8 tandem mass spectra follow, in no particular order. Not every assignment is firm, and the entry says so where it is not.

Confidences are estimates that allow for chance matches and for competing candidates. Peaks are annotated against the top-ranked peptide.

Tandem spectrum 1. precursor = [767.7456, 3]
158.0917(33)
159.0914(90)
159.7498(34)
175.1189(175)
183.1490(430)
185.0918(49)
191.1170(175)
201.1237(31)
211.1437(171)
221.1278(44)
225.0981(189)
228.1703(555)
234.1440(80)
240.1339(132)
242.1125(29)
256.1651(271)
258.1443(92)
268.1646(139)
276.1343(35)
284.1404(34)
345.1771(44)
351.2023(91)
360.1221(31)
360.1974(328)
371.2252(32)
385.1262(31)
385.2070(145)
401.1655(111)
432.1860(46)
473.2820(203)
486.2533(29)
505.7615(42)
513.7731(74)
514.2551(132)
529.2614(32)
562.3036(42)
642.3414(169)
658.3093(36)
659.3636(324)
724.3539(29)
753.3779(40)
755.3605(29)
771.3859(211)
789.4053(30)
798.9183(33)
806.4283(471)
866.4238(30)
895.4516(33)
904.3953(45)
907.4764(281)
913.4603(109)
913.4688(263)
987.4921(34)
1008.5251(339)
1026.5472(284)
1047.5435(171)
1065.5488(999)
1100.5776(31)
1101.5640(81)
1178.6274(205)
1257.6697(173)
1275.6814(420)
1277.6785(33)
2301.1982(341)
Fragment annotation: y1 +R (175.12); y3 +GQ (360.20); y4 +L (473.28); y5 +W (659.36); y6 +F (806.43); y7 +T (907.48); y8 +T (1008.53); y9 +G (1065.55); y10 +L (1178.63); y11 +P (1275.68); b2 +(cam)-VV (256.17); b3 +E (385.21); b8 (913.46); b9 +L (1026.55); b9²⁺ (513.77); b10²⁺ +P (562.30); y1-NH3 (158.09); y6-NH3 (789.41); y9-H2O (1047.54); y11-H2O (1257.67); b8-H2O (895.45); a2 (228.17); internal-LP-CO (183.15); internal-PS (185.09); internal-LP (211.14); internal-EK-H2O (240.13); internal-EK (258.14); internal-PLG (268.16); internal-PSTD (401.17); immonium W (159.09)
Putative peptide: (cam)-VVEKPSTDLPLGTTFWLGQR
Chance of being right: 0.75
Not ruled out: none

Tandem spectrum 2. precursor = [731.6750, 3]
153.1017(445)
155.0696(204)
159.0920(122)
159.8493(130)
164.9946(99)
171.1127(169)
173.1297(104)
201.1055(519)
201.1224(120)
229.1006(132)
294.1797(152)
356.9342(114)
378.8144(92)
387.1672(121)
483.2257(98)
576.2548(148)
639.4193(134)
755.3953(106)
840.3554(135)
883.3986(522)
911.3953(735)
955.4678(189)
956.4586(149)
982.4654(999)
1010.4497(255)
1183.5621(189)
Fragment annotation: y2 +FK (294.18); y5 +FQW (755.40); y7 +AE (955.47); y9 +PM (1183.56); b2 +GI (171.11); b8 (840.36); b9 +A (911.40); b10 +V (1010.45); b2-H2O (153.10); a9 (883.40); a10 (982.47); internal-LS-CO (173.13); internal-PM-CO (201.11); internal-LS (201.12); internal-PM (229.10); immonium W (159.09)
Putative peptide: GILSC(cam)EASAVPMAEFQWFK plus a sodium ion in place of a proton (+21.982 Da), site not determined
Chance of being right: 0.40
Not ruled out: none

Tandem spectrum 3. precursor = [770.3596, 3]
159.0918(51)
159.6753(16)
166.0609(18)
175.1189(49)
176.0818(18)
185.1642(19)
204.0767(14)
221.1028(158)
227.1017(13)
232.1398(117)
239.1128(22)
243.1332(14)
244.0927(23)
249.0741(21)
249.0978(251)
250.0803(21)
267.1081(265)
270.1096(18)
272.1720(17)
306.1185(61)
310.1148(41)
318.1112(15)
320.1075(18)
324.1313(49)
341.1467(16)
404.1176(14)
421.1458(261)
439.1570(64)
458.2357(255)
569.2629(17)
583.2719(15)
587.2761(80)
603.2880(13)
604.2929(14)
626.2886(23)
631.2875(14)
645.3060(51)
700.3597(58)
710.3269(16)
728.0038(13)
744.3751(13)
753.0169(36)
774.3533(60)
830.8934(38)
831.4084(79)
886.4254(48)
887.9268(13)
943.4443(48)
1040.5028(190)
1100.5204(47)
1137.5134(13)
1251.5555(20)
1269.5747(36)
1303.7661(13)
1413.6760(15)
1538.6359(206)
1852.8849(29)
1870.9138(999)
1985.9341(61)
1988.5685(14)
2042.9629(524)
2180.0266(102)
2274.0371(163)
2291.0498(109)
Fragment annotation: y1 +R (175.12); y2 +G (232.14); y4 +PE (458.24); y5 +E (587.28); y6 +L (700.36); y8 +DA (886.43); y9 +G (943.44); y10 +P (1040.50); y14²⁺ (774.35); y15²⁺ +I (830.89); y17 +PL (1870.91); y18 +D (1985.93); y19 +G (2042.96); y20 +H (2180.03); b2 +EH (267.11); b3 +G (324.13); b4 +D (439.16); b11 (1269.57); y5-H2O (569.26); y17-H2O (1852.88); b2-H2O (249.10); b3-H2O (306.12); b4-H2O (421.15); b6-H2O (631.29); b7-H2O (744.38); b10-H2O (1137.51); b11-H2O (1251.56); b11-H2O²⁺ (626.29); a2 (239.11); internal-EP (227.10); internal-EL (243.13); internal-GDA (244.09); internal-GDP (270.11); internal-HGD (310.11); internal-PGDA (341.15); internal-PGDALE (583.27); internal-PLIE(na)E (604.29)
Putative peptide: EHGDPLIEELNPGDALEPEGR with a sodium ion in place of a proton (+21.982 Da) (unlocalised)
Chance of being right: 0.90
Not ruled out: none

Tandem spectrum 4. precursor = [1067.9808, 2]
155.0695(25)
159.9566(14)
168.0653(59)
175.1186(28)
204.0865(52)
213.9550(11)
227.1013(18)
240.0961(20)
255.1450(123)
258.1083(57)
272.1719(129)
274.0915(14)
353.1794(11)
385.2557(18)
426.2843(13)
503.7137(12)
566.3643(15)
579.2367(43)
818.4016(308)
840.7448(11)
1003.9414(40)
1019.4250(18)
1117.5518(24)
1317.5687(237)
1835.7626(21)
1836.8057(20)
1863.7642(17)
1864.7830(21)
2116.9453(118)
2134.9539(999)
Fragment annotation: y1 +R (175.12); y2 +P (272.17); y3 +I (385.26); y6 +C(cam)LC(cam) (818.40); y9 +ALD (1117.55); b2 +EQ (258.11); b5 +LGE(na) (579.24); b11 (1317.57); y2-NH3 (255.15); b2-H2O (240.10); b3-H2O (353.18); parent (2134.95)
Putative peptide: EQLGEFYEALDC(cam)LC(cam)IPR and a sodium ion in place of a proton (+21.982 Da), position not fixed by the fragments
Chance of being right: 0.40
Not ruled out: none

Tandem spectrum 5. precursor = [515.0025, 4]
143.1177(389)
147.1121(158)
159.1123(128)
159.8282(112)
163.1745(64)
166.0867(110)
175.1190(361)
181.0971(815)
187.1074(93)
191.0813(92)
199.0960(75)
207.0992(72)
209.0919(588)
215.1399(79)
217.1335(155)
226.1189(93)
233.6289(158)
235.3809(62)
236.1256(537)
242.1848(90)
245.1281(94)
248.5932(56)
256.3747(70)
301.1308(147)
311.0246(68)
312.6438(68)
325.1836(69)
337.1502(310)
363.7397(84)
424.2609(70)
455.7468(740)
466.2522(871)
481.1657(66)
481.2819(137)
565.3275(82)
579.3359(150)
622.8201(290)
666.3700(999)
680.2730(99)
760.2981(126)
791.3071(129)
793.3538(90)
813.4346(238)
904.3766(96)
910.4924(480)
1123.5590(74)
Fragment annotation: y1 +R (175.12); y3 +PH(cam) (466.25); y3²⁺ (233.63); y4 +L (579.34); y5 +S (666.37); y6 +F (813.43); y7 +P (910.49); y7²⁺ (455.75); b2-H2O (209.09); b3-H2O (337.15); internal-PF-CO (217.13); internal-PQ (226.12); internal-PF (245.13); internal-YH (301.13)
Putative peptide: EPQDTYHYLPFSLPH(cam)R
Chance of being right: 0.40
Not ruled out: none

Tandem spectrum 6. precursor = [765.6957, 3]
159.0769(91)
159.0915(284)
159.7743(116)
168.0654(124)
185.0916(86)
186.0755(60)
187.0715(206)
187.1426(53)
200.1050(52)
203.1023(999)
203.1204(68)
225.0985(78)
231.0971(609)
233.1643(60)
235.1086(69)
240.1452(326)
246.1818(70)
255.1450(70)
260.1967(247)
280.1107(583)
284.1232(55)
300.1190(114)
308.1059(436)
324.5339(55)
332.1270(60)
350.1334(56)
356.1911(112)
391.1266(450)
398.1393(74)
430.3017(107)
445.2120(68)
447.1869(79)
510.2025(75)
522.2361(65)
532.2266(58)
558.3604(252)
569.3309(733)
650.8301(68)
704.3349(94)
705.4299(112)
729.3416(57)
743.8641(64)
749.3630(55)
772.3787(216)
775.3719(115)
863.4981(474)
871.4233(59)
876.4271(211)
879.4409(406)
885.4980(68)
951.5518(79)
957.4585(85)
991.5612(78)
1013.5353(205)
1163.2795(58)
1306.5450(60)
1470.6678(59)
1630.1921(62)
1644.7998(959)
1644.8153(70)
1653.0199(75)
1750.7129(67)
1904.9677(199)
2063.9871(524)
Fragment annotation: y2 +LK (260.20); y3²⁺ +L (187.14); y4 +G (430.30); y6 +GA (558.36); y7 +F (705.43); y9 +GT (863.50); y10 +Q (991.56); y13²⁺ +GE(na)T (650.83); y14²⁺ +W (743.86); y15²⁺ +G (772.38); y16 +T (1644.80); y17²⁺ +I (879.44); y18 +F (1904.97); b2 +TE (231.10); b3 +C(cam) (391.13); a2 (203.10); internal-TG (159.08); internal-C(cam)F-CO (280.11); internal-C(cam)F (308.11); internal-C(cam)FIT (522.24); immonium W (159.09)
Putative peptide: TEC(cam)FITGWGETQGTFGAGLLK and a sodium ion in place of a proton (+21.982 Da), position not fixed by the fragments
Chance of being right: 0.90
Not ruled out: none

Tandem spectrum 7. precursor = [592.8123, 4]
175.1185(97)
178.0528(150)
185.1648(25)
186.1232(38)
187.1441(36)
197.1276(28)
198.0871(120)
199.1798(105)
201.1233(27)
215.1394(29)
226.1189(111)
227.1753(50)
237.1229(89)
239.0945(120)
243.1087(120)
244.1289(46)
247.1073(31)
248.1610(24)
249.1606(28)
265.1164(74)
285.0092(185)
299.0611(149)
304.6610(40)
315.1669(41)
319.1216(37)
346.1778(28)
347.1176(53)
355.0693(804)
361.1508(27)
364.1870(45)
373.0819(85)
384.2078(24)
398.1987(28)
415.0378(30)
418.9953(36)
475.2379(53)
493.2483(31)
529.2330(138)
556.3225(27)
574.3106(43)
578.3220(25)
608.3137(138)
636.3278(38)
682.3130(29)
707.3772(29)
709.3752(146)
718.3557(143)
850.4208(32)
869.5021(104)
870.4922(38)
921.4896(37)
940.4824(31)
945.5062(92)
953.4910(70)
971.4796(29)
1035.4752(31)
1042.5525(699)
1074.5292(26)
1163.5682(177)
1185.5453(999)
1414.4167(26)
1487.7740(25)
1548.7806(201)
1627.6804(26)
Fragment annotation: y2 +TK (248.16); y8 (945.51); y9 +P (1042.55); y10²⁺ +L (578.32); y18³⁺ (709.38); b2 +(cam)-GQ (243.11); b7 (850.42); b8²⁺ +V (475.24)
Putative peptide: (cam)-GQPREPQVYTLPPSRDELTK
Chance of being right: 0.40
Not ruled out: none

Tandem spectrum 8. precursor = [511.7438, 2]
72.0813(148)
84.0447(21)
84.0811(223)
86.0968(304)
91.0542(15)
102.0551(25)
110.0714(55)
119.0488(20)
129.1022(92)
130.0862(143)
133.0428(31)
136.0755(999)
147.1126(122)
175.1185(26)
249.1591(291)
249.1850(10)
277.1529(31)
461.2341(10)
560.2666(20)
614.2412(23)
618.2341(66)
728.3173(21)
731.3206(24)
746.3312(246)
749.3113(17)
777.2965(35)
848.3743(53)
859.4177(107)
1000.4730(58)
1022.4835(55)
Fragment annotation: y1 +K (147.11); y4 +E(na)YV (560.27); y6 +GE (746.33); y7 +L (859.42); b2 +YL (277.15); b5 +GEE(na) (614.24); b6 +Y (777.30); y1-H2O (129.10); y1-NH3 (130.09); y6-H2O (728.32); a2 (249.16); a6 (749.31); parent (1022.48); immonium V (72.08); immonium E-H2O (84.04); immonium K-NH3 (84.08); immonium L/I (86.10); immonium E (102.06); immonium Y (136.08)
Putative peptide: YLGEEYVK with a sodium ion in place of a proton (+21.982 Da) (unlocalised)
Chance of being right: 0.90
Not ruled out: none

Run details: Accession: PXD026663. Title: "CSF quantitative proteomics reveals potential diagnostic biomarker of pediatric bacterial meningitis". The sample was obtained from Homo sapiens. Peptides were generated by digestion with trypsin. Instrument of acquisition: Q Exactive. Note that fragments of known charge are reported as if singly charged.